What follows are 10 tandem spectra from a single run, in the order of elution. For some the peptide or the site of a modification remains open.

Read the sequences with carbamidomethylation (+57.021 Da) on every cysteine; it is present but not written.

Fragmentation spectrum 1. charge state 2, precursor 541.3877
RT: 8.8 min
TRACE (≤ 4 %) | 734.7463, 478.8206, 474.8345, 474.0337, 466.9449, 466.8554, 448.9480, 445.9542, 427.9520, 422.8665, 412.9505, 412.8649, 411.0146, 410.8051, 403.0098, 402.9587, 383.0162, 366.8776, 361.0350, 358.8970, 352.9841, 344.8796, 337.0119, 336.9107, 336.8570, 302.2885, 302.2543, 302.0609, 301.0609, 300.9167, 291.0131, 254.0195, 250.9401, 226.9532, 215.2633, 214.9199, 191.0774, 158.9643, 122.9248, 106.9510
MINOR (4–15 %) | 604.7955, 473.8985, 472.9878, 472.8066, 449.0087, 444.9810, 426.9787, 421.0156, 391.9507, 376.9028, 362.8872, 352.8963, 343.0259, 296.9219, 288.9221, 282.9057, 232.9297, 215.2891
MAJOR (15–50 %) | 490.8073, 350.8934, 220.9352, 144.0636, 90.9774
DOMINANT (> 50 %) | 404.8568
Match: none found

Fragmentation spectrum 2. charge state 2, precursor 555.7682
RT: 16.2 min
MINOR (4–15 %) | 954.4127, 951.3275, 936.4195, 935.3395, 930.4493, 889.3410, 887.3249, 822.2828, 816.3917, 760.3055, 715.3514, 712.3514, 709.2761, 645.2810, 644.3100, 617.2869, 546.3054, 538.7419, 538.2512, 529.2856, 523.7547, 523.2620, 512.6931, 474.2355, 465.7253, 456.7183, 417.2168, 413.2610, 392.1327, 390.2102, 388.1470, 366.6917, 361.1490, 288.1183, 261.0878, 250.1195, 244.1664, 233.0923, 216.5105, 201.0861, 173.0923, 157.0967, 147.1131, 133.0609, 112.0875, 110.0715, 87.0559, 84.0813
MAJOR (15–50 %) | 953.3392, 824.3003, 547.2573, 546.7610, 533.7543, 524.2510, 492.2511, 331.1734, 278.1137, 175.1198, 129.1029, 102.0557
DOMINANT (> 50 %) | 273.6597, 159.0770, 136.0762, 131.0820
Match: YNTADRTNR [98%]
Modifications: none
Elemental formula: C44H71N17O17
Backbone bonds with an ion: 7 of 8
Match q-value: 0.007
Labelled peaks:
- 175.1198: y1
- 390.2102: y3
- 273.6597: y4(2+)
- 331.1734: y5(2+)
- 366.6917: y6(2+)
- 417.2168: y7(2+)
- 474.2355: y8(2+)
- 278.1137: b2
- 936.4195: b8
- 529.2856: y4-17
- 644.3100: y5-17
- 715.3514: y6-17
- 816.3917: y7-17
- 930.4493: y8-17
- 465.7253: y8-17(2+)
- 261.0878: b2-17
- 361.1490: b3-18
- 250.1195: a2
- 546.7610: precursor-18(2+)
- 547.2573: precursor-17(2+)
- 288.1183: TAD internal
- 87.0559: Imm-N
- 112.0875: Imm-R-17
- 136.0762: Imm-Y

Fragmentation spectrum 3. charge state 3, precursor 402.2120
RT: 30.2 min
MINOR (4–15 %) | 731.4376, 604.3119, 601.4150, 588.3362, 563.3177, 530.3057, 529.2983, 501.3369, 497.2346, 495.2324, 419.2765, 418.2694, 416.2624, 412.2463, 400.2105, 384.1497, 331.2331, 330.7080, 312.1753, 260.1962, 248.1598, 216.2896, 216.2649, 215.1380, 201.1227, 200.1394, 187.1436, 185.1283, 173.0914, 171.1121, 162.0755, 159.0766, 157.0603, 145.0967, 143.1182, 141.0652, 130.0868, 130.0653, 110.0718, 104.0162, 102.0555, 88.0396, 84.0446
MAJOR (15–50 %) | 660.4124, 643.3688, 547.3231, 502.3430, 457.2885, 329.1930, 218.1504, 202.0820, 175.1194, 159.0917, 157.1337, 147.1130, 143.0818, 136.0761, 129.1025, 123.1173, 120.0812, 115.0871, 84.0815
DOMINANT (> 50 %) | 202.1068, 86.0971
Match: unknown

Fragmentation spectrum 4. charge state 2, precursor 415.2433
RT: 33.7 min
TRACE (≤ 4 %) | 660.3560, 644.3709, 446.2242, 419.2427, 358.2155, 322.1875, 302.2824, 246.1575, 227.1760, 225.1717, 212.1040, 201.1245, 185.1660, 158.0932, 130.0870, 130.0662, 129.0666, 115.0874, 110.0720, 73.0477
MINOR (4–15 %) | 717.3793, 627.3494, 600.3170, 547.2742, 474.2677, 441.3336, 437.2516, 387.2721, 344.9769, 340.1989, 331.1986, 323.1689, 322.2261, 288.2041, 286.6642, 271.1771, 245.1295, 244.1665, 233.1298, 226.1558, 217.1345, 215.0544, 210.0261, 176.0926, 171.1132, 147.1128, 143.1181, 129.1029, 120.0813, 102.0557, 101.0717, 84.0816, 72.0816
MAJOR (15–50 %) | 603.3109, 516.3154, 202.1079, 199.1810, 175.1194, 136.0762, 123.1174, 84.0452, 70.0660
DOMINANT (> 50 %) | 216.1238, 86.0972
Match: LIEEVAR [50%]
Labelled peaks:
- 175.1194: y1
- 246.1575: y2
- 474.2677: y4
- 603.3109: y5
- 227.1760: b2
- 158.0932: y1-17
- 199.1810: a2
- 72.0816: Imm-V
- 84.0452: Imm-E-18
- 86.0972: Imm-L/I
- 102.0557: Imm-E
Probable co-eluting peptide: KPNPYQEVLR (3+), giving b2 226.1558, y2 288.2041, b3 340.1989, y3 387.2721, b4 437.2516, y4 516.3154, b5 600.3170, y5 644.3709

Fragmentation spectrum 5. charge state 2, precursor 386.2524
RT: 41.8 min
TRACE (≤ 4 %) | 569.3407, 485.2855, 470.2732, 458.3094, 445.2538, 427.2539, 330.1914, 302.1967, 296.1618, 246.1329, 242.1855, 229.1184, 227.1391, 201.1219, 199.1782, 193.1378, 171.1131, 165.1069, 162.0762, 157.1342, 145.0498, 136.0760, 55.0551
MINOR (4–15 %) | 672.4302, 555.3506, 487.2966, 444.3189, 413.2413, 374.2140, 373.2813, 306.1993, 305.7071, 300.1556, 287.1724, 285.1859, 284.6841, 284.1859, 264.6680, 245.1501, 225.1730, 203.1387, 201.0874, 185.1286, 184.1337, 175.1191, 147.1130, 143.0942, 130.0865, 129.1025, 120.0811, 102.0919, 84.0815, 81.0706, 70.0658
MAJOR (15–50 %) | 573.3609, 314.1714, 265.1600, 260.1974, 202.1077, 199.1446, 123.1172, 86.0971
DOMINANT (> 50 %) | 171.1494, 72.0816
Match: VVEALLK [95%]
Modifications: none
Elemental formula: C36H66N8O10
Backbone bonds with an ion: 6 of 6
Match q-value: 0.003
Labelled peaks:
- 147.1130: y1
- 260.1974: y2
- 373.2813: y3
- 444.3189: y4
- 573.3609: y5
- 672.4302: y6
- 199.1446: b2
- 129.1025: y1-18
- 130.0865: y1-17
- 242.1855: y2-18
- 555.3506: y5-18
- 171.1494: a2
- 157.1342: AL-28 internal
- 185.1286: AL internal
- 201.0874: EA internal
- 201.1219: VE-28 internal
- 229.1184: VE internal
- 296.1618: EAL-18 internal
- 300.1556: VEA internal
- 314.1714: EAL internal
- 413.2413: VEAL internal
- 427.2539: EALL internal
- 72.0816: Imm-V
- 84.0815: Imm-K-17
- 86.0971: Imm-L/I

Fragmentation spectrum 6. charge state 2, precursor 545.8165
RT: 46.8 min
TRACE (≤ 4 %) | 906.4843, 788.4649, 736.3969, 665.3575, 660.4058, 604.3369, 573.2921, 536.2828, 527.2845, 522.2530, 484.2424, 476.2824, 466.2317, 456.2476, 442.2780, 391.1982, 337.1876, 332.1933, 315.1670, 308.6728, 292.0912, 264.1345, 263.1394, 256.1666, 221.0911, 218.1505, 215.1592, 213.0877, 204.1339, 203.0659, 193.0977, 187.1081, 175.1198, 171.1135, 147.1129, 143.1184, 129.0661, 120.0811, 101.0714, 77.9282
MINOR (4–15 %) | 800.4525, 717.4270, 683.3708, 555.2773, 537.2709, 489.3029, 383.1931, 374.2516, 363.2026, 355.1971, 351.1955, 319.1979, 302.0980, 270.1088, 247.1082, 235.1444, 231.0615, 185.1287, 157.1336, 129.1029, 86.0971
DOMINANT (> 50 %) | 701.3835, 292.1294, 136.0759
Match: LAAVAFTAQAK [65%]
Labelled peaks:
- 147.1129: y1
- 218.1505: y2
- 665.3575: y6
- 736.3969: y7
- 185.1287: b2
- 256.1666: b3
- 129.1029: y1-18
- 157.1336: a2
- 86.0971: Imm-L/I
- 101.0714: Imm-Q
- 120.0811: Imm-F

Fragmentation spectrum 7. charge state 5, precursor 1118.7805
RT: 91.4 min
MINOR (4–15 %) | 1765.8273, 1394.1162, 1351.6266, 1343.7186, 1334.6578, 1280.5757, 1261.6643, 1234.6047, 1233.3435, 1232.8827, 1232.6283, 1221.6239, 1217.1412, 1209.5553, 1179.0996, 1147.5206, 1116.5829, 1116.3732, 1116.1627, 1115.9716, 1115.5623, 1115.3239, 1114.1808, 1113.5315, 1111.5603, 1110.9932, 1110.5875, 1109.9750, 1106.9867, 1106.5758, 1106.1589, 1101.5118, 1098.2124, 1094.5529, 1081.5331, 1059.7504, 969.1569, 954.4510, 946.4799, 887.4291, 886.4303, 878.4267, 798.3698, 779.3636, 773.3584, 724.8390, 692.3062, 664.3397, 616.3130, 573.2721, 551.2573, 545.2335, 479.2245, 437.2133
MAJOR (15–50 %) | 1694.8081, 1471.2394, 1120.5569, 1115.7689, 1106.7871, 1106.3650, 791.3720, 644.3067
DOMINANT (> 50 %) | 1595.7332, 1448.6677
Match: no confident match

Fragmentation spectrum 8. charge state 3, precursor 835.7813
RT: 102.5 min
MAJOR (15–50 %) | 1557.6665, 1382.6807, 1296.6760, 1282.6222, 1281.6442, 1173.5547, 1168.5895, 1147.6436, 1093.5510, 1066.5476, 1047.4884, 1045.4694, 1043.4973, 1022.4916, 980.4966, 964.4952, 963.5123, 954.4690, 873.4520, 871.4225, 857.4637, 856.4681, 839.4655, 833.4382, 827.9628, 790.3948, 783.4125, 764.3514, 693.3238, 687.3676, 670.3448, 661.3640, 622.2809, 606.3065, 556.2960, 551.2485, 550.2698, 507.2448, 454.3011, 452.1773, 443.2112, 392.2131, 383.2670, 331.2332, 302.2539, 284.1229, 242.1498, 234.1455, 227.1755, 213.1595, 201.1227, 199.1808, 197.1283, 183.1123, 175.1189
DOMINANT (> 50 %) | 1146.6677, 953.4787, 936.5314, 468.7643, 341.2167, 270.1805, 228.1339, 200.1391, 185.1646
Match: NIIIVDDLVQTGGTLYECGLALK [90%]
Modifications: only the fixed ones
Elemental formula: C111H185N27O36S
Backbone bonds with an ion: 10 of 22
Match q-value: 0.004
Labelled peaks:
- 331.2332: y3
- 661.3640: y6
- 953.4787: y8
- 1066.5476: y9
- 1281.6442: y12
- 1382.6807: y13
- 228.1339: b2
- 341.2167: b3
- 454.3011: b4
- 783.4125: b7
- 200.1391: a2
- 242.1498: GLA internal
- 443.2112: IVDD internal
- 507.2448: TLYE internal

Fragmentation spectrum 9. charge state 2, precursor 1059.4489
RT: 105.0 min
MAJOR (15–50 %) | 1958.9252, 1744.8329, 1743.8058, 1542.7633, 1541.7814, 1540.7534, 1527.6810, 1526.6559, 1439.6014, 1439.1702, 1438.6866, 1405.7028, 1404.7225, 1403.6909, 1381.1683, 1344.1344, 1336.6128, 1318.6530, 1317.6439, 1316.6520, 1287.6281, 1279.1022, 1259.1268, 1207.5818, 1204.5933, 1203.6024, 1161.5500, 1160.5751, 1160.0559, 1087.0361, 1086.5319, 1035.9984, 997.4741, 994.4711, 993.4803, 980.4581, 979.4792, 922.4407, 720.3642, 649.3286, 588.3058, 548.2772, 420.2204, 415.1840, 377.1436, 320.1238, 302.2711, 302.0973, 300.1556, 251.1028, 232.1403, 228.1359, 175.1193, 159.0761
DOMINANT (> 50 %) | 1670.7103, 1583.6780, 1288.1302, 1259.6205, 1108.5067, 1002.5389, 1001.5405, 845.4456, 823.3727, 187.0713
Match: no confident match
A peptide near this m/z would explain some peaks: DALNGEGPTFTIDVSDHSLSDGVGSLNLEGR (3+), giving y1 175.1193, b2 187.0713, y2 232.1403, b3 300.1556, y5 588.3058, y8 845.4456, y10 1001.5405, y12 1203.6024

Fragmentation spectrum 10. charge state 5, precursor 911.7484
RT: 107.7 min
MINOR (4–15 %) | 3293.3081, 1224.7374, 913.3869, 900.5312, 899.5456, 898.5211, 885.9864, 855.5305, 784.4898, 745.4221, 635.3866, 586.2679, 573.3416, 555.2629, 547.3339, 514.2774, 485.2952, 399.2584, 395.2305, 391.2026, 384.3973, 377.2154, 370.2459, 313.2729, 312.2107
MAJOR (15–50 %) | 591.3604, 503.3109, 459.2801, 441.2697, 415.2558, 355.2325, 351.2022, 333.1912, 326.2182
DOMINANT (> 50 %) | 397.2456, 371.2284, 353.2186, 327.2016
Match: none found

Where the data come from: Species of origin: Ectocarpus siliculosus. Protease: trypsin. Spectra were acquired by HCD fragmentation; the instrument was Q Exactive HF-X.